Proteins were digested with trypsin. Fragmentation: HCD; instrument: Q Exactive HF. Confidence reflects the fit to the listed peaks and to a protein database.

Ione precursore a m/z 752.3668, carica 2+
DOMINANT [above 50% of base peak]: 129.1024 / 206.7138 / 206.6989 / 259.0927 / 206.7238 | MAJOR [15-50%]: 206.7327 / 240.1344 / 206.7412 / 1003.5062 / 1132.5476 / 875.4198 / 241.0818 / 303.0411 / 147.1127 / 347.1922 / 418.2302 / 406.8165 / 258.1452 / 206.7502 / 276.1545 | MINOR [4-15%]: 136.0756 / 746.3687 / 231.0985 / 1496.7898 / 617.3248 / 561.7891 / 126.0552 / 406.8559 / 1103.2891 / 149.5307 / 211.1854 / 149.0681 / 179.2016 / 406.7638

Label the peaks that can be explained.
mz,ion
147.11,y1 +K
276.15,y2 +E
347.19,y3 +A
418.23,y4 +A
617.32,y6 +QA
746.37,y7 +E
1003.51,y9 +KE
1132.55,y10 +E
259.09,b2 +EE
129.10,y1-H2O
258.15,y2-H2O
241.08,b2-H2O
231.10,a2

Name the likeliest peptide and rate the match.
EEIEKEEQAAAEK - 0.99